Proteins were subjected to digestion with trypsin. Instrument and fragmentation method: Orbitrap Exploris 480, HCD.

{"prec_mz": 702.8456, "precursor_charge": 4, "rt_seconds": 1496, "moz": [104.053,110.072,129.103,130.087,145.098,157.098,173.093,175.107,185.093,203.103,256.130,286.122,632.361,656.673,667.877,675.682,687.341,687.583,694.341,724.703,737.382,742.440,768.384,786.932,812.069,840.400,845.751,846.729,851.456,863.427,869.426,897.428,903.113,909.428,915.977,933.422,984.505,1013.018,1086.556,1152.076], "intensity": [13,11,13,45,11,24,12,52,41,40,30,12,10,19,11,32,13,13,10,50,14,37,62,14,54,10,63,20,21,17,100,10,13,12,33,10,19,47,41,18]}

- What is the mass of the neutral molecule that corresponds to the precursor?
  Evaluating 4 × (m/z − 1.00728) gives 2807.353 Da.

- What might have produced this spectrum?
  TTATMMFGHEETHAHRLDHLFAVR
Conf.: very high, 99%

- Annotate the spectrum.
  742.440: y6; 632.361: y10 2+; 667.877: y11 2+; 786.932: y13 2+; 851.456: y14 2+; 915.977: y15 2+; 984.505: y16 2+; 656.673: y16 3+; 1013.018: y17 2+; 675.682: y17 3+; 1086.556: y18 2+; 724.703: y18 3+; 1152.076: y19 2+; 768.384: y19 3+; 812.069: y20 3+; 845.751: y21 3+; 869.426: y22 3+; 903.113: y23 3+; 203.103: b2; 185.093: b2-H2O; 256.130: b3-H2O; 175.107: a2; 145.098: internal TA-CO; 173.093: internal TA; 104.053: M immonium; 110.072: H immonium

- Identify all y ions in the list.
  y6, y10, y11, y13, y14, y15, y16, y17, y18, y19, y20, y21, y22 and y23.

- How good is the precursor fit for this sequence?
  Using the theoretical m/z of 702.8419, one obtains an error of +5.3 ppm.

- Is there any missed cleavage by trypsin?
  1 in total, after R16.

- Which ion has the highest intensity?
  m/z 869.426 is y22 3+: the last 22 residues (ATMMFGHEETHAHRLDHLFAVR), charge 3+.